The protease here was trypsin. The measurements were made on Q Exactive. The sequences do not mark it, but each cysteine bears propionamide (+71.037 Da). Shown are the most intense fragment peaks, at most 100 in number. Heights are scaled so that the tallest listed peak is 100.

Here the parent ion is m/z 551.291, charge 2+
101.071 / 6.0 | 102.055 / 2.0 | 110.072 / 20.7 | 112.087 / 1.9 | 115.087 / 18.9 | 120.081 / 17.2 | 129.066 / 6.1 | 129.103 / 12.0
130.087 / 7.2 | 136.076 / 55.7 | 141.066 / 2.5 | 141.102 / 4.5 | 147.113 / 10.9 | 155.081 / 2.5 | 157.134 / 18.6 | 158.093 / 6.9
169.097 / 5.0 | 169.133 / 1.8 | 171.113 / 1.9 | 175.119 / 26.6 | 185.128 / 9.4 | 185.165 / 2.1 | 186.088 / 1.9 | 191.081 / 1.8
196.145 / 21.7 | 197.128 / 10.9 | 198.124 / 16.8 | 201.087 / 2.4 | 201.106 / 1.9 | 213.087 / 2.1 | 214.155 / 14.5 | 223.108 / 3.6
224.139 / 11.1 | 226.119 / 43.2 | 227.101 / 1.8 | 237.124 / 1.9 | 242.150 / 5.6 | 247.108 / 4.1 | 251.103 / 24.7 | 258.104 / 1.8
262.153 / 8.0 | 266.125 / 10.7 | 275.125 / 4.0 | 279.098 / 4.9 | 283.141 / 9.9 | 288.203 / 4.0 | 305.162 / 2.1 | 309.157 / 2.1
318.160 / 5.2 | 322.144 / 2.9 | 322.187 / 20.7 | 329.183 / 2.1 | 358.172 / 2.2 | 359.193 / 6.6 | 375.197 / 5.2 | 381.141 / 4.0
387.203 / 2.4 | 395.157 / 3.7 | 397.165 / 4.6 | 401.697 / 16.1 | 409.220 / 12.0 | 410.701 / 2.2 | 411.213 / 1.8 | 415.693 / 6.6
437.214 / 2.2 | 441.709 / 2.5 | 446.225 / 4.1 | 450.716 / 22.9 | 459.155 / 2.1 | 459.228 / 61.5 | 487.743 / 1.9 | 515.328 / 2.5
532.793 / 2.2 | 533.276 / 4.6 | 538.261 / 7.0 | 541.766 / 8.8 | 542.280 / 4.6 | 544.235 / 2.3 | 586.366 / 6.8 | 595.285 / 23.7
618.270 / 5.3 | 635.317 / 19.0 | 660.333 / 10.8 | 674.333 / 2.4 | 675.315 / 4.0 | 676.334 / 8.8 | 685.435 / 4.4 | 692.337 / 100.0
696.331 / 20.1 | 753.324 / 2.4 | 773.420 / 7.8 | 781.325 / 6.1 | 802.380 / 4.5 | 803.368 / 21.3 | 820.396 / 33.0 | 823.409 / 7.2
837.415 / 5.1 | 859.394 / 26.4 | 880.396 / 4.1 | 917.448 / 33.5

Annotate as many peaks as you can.
101.071 -> imm(Q); 102.055 -> imm(E); 112.087 -> imm(R-NH3); 120.081 -> imm(F); 141.102 -> internal AP-CO; 155.081 -> internal GP; 157.134 -> a2; 158.093 -> y1-NH3; 169.097 -> internal AP; 175.119 -> y1; 185.128 -> b2; 186.088 -> internal QG; 198.124 -> internal PQ-CO; 226.119 -> internal PQ; 227.101 -> internal PE; 262.153 -> y2; 283.141 -> internal PQG; 309.157 -> y5-H2O^2; 318.160 -> y5^2; 401.697 -> y7-H2O^2; 409.220 -> y3; 410.701 -> y7^2; 450.716 -> y8-NH3^2; 459.228 -> y8^2; 538.261 -> y4; 542.280 -> precursor-H2O^2; 635.317 -> y5; 674.333 -> y6-H2O; 675.315 -> y6-NH3; 676.334 -> b7-NH3; 692.337 -> y6; 802.380 -> y7-H2O; 803.368 -> y7-NH3; 820.396 -> y7; 917.448 -> y8

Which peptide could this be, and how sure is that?
LAPQGPEFSR (99%)
Likely interfering peptide: QLYTGYAER (2+, m/z 550.77): 242.150 -> b2; 375.197 -> y3; 595.285 -> y5; 696.331 -> y6; 859.394 -> y7